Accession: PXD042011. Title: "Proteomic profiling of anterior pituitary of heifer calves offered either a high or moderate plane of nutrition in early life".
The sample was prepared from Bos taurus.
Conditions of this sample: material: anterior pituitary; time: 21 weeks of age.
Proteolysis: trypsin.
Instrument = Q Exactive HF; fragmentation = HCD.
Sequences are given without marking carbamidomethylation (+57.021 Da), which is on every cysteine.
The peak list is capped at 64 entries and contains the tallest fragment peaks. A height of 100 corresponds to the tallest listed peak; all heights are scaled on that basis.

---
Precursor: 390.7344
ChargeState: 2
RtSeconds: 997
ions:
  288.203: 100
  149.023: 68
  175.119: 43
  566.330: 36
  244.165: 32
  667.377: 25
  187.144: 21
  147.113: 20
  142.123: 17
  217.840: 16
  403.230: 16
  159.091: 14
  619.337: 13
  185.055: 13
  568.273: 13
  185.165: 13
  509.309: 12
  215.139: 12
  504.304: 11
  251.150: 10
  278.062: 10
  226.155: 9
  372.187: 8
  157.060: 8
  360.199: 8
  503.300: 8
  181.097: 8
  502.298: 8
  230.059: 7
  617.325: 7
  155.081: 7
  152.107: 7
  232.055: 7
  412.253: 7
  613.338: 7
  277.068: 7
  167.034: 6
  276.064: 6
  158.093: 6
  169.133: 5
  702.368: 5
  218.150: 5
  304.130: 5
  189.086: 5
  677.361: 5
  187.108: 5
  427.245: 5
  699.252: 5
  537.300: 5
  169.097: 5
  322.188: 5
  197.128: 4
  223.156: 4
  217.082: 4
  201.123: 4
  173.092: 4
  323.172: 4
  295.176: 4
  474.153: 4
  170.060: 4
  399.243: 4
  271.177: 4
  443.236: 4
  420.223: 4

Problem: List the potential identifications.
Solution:
1. LTGPPAPK, 0.99

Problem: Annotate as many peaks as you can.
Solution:
566.33 y6
244.17 y2
667.38 y7
187.14 a2
147.11 y1
509.31 y5
215.14 b2
226.16 y2-H2O
412.25 y4
537.30 b6
197.13 b2-H2O
323.17 int. GPPA